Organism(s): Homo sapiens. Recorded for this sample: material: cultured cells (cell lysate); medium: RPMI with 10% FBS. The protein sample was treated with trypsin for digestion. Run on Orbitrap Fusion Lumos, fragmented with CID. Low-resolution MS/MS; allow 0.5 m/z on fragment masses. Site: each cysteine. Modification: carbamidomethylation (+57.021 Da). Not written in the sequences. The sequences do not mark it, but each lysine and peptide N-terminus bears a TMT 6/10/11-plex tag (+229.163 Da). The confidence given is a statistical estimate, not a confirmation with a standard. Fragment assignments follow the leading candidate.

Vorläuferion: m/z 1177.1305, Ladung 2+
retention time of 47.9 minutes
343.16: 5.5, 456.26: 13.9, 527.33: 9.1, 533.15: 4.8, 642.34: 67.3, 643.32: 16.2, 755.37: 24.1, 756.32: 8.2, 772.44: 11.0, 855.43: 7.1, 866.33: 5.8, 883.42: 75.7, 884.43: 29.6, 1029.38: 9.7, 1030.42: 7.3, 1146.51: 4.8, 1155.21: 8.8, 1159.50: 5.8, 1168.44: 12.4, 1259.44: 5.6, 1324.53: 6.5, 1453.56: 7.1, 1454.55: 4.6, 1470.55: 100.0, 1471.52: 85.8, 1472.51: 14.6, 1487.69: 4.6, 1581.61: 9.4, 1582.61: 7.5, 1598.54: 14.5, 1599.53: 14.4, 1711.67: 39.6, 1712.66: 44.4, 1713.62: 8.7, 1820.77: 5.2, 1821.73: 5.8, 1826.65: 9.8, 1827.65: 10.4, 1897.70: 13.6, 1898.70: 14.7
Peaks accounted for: 533.15: y_4, 1029.38: y_8, 1259.44: y_10, 1470.55: y_12, 1598.54: y_13, 1711.67: y_14, 1826.65: y_15, 1897.70: y_16, 343.16: b_1, 456.26: b_2, 527.33: b_3, 642.34: b_4, 755.37: b_5, 883.42: b_6, 1324.53: b_10, 1487.69: b_11, 1820.77: b_14, 1453.56: y_12-17, 1581.61: y_13-17, 855.43: a_6, 643.32: b_4 isotope, 756.32: b_5 isotope, 884.43: b_6 isotope, 1030.42: y_8 isotope, 1454.55: y_12-17 isotope, 1471.52: y_12 isotope, 1582.61: y_13-17 isotope, 1599.53: y_13 isotope, 1712.66: y_14 isotope, 1821.73: b_14 isotope, 1827.65: y_15 isotope, 1898.70: y_16 isotope
Rank 1: LIADLQPNTEYSFVLMNR
Confidence: secure
Chemical formula: C103[13C]4H170N25[15N]O31S; Calculated mass: 2352.2351 Da; Matched intensity: 90%; Backbone bonds with an ion: 10 of 17; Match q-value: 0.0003; Source protein: Receptor-type tyrosine-protein phosphatase F (PTPRF, P10586); Location: 1063-1080; Protein's organism: Homo sapiens; Precursor neutral mass: 2352.246 Da; Residues the ladder does not order: P7-N8, T9-E10, S12-V14, L15-R18